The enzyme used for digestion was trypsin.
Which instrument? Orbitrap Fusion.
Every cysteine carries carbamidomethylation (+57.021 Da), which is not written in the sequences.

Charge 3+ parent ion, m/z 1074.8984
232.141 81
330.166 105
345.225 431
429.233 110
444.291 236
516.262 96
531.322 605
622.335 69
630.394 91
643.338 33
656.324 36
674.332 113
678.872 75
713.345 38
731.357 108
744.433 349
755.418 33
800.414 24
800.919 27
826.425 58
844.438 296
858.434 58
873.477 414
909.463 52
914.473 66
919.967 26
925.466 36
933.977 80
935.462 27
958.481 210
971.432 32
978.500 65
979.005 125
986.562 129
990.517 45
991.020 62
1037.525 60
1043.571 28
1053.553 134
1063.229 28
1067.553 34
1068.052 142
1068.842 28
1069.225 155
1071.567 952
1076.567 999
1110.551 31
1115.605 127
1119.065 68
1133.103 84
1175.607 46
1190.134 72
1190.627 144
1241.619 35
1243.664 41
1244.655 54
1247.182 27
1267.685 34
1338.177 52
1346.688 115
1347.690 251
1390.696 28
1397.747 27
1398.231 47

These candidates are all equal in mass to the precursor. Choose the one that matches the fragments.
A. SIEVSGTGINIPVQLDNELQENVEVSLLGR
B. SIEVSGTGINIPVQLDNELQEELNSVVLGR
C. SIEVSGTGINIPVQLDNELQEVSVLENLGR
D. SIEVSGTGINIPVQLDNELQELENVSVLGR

SIEVSGTGINIPVQLDNELQELENVSVLGR, choice D.

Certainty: 0.99
Assignments: 1076.567 y19^2 | 1071.567 b11 | 531.322 y5 | 345.225 y3 | 873.477 y8 | 744.433 y7 | 844.438 b9 | 444.291 y4 | 958.481 b10 | 1069.225 precursor-17^3 | 1190.627 y21^2 iso1 | 1068.052 y19-17^2 | 1053.553 b11-18 | 986.562 y9 | 1115.605 y10 | 979.005 y17^2 iso1 | 674.332 b7 | 429.233 b4 | 731.357 b8 | 330.166 b3 | 516.262 b5 | 630.394 y6 | 1133.103 y20^2 | 232.141 y2 | 678.872 y12^2 | 1190.134 y21^2 | 622.335 y11^2 | 914.473 y16^2 | 978.500 y17^2 | 826.425 b9-18 | 1243.664 y11 | 713.345 b8-18 | 656.324 b7-18 | 1267.685 b13 | 1067.553 y19-18^2 | 1043.571 a11 | 800.919 y14^2 iso1 | 1397.747 y26^2 | 800.414 y14^2